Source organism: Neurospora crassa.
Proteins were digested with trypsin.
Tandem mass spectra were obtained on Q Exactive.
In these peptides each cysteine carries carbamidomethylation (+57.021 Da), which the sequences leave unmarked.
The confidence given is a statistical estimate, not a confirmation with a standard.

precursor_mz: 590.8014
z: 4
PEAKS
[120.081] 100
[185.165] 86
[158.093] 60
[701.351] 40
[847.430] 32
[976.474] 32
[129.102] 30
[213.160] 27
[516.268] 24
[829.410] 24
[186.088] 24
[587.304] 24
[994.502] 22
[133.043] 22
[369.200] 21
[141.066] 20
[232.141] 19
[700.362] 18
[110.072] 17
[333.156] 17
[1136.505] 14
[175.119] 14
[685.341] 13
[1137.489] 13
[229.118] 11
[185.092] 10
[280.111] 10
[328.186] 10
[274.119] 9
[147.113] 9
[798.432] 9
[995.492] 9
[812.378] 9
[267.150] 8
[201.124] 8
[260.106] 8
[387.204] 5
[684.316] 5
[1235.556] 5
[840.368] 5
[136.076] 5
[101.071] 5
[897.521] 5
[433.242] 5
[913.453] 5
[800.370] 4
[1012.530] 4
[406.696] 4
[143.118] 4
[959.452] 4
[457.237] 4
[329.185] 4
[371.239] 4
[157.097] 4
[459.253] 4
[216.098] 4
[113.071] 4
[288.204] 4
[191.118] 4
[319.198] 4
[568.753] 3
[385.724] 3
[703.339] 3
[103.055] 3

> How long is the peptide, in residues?
The peptide has 21 residues.

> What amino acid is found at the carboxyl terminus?
The residue is arginine (R).

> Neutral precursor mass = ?
2359.176 Da, which is the difference m/z − 1.00728 multiplied by 4.

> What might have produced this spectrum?
VLDPSGSKVEIVCFQNAFHGR
Estimated confidence: 99%

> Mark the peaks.
y1 +R at 175.119 | y2 +G at 232.141 | y3 +H at 369.200 | y4 +F at 516.268 | y5 +A at 587.304 | y6 +N at 701.351 | y7 +Q at 829.410 | y8 +F at 976.474 | y9 +C at 1136.505 | y9²⁺ at 568.753 | b2 +VL at 213.160 | b3 +D at 328.186 | b10 at 1012.530 | y1-NH3 at 158.093 | y6-NH3 at 684.316 | y7-NH3 at 812.378 | y7-NH3²⁺ at 406.696 | y8-NH3 at 959.452 | b9-H2O²⁺ at 433.242 | a2 at 185.165 | int(PS-CO) at 157.097 | int(PS) at 185.092 | int(NA) at 186.088 | int(LD-CO) at 201.124 | int(LD) at 229.118 | int(VC) at 260.106 | int(NAF) at 333.156 | int(PSGSK) at 457.237 | Imm-Q at 101.071 | Imm-H at 110.072 | Imm-F at 120.081 | Imm-C(cam) at 133.043

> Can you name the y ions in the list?
y1, y2, y3, y4, y5, y6, y7, y8 and y9.

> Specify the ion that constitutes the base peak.
The ion Imm-F accounts for m/z 120.081: the immonium ion of phenylalanine.

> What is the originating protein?
Acetylornithine aminotransferase, mitochondrial (arg-8, Q9P3I3), residues 179 to 199.

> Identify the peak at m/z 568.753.
What appears at m/z 568.753 is y9²⁺, namely the last 9 residues (CFQNAFHGR), charge 2+.